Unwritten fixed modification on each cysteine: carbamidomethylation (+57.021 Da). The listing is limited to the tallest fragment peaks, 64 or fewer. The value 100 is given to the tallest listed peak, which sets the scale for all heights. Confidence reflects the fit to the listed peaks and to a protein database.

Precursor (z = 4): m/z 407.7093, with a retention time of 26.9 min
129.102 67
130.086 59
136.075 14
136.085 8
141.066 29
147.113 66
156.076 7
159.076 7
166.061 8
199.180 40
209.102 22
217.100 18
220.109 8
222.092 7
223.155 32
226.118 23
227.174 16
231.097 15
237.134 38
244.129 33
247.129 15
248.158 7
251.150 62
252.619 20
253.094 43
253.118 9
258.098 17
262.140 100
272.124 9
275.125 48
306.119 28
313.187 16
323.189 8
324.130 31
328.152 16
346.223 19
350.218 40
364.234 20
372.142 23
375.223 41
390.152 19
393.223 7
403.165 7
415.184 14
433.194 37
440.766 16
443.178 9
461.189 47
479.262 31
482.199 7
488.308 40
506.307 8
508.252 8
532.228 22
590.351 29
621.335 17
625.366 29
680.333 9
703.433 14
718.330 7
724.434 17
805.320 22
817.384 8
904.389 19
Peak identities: {"y1 +K": 147.113, "y2 +D": 262.140, "y3 +I": 375.223, "y4 +L": 488.308, "y5 +H": 625.366, "y5^2": 313.187, "y6 +V": 724.434, "y8^2 +GV": 440.766, "b3 +ADH": 324.130, "b4 +H": 461.189, "b4^2": 231.097, "b5 +A": 532.228, "b8 +TN[+0.9840]G": 805.320, "b8^2": 403.165, "b9 +V": 904.389, "y1-H2O": 129.102, "y1-NH3": 130.086, "y2-H2O": 244.129, "b3-H2O": 306.119, "b4-H2O": 443.178, "b4-H2O^2": 222.092, "a2": 159.076, "a4": 433.194, "internal LI-CO": 199.180, "internal HA": 209.102, "internal HL-CO": 223.155, "internal LI": 227.174, "internal VH": 237.134, "internal HH-CO": 247.129, "internal HL": 251.150, "internal DH": 253.094, "internal N[+0.9840]GV": 272.124, "internal HH": 275.125, "internal VHL": 350.218, "internal HLI": 364.234, "internal DHH": 390.152, "internal GVVH": 393.223, "internal HLID": 479.262}
Candidates, best first:
1. ADHHATN[+0.9840]GVVHLIDK - 95%
PTMs: deamidation on N7
Elemental formula: C70H110N22O23
Monoisotopic mass: 1626.8114 Da
Precursor error: -2.0 ppm
Intensity explained: 77%
Backbone bonds with an ion: 11 of 14
Neutral mass: 1626.808 Da
Residues whose order the peaks leave open: A1-H3, T6-N7

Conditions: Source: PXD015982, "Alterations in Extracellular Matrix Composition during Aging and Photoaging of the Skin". The biological material was derived from Homo sapiens. Recorded for this sample: material: skin, hip. Digestion enzyme: trypsin. The peptides were measured on LTQ Orbitrap Velos.